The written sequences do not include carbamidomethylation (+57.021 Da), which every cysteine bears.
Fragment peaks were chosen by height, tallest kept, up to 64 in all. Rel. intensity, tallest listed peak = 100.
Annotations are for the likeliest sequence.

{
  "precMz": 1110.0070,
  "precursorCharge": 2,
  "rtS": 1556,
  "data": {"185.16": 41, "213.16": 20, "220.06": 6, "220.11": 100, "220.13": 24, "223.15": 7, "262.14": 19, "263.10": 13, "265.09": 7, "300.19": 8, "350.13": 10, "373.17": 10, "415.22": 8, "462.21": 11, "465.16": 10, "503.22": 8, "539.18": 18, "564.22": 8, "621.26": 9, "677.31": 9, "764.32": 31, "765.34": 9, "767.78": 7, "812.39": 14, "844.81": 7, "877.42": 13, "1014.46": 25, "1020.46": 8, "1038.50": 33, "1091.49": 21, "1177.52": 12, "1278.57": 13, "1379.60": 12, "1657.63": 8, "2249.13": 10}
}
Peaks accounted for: a2 185.16, b2 213.16, y2 262.14, b3 300.19, int(SDF) 350.13, y3-H2O 373.17, b4 415.22, y4 462.21, int(SDFD) 465.16, int(TTYH) 503.22, b6 677.31, y7 764.32, y8 877.42, y10 1177.52, y11 1278.57
Putative peptide: IVSDFDYTTYHISNTAEDK
Chance of being right: 0.90
Mods: none
Molecular formula: C98H143N23O36
Precursor error: -3.2 ppm
Bond coverage: 10 of 18
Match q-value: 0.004
Source protein: Actin-related protein 2/3 complex subunit 2 (ARC35, P53731)
Location: 33-51
Taxon: Saccharomyces cerevisiae
Measured neutral mass: 2217.999 Da

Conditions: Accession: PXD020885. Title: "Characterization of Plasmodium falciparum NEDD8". Sample organism: Saccharomyces cerevisiae. Conditions of this sample: strain: BY4741; material: anti-HA immunoprecipitate of cell lysate; genotype: rub1 deletion expressing HA-tagged P. falciparum NEDD8; treatment: anti-HA immunoprecipitation; medium: YPD; extract: in-gel tryptic digest. Protease: trypsin. Spectra were acquired by HCD fragmentation; the instrument was Q Exactive HF.